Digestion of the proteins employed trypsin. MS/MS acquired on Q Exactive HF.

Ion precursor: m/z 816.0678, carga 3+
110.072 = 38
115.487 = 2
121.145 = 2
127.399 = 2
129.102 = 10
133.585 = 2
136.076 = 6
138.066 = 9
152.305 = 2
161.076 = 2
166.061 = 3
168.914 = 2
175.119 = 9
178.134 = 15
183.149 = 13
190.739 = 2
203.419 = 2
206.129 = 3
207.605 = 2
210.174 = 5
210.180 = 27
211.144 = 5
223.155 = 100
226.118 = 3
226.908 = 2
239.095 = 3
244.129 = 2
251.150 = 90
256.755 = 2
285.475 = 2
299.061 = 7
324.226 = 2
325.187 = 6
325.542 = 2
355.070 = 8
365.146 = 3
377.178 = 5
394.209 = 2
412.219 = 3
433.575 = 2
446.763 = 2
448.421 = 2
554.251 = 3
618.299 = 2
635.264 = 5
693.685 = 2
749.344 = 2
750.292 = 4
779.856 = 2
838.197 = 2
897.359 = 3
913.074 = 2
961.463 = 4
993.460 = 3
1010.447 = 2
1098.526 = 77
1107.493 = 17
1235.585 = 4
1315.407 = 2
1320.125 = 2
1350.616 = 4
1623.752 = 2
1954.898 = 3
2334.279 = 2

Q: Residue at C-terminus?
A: Arginine, R.

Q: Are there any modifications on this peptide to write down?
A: Negative.

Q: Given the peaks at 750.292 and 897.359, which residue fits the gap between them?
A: The gap amounts to 147.067; the matching residue is phenylalanine (F) at residue mass 147.068.

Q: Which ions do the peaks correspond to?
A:
| m/z | ion |
|---|---|
| 175.119 | y1 +R |
| 377.178 | y3 +SD |
| 635.264 | y5 +EE |
| 750.292 | y6 +D |
| 897.359 | y7 +F |
| 1010.447 | y8 +I |
| 1107.493 | y9 +P |
| 554.251 | y9²⁺ |
| 1235.585 | y10 +K |
| 618.299 | y10²⁺ |
| 1350.616 | y11 +D |
| 993.460 | y17²⁺ |
| 1098.526 | y19²⁺ +PL |
| 251.150 | b2 +HI |
| 223.155 | a2 |
| 183.149 | int(IP-CO) |
| 211.144 | int(IP) |
| 244.129 | int(DK) |
| 324.226 | int(IPL) |
| 325.187 | int(PLN) |
| 365.146 | int(NSY) |
| 412.219 | int(PLNS) |
| 110.072 | immonium H |
| 136.076 | immonium Y |

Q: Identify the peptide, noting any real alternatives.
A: HIPLNSYASLDKPIFDEESDR (prob. 0.99)

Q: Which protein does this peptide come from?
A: RNA polymerase sigma-H factor (sigH, P17869), residues 110 to 130.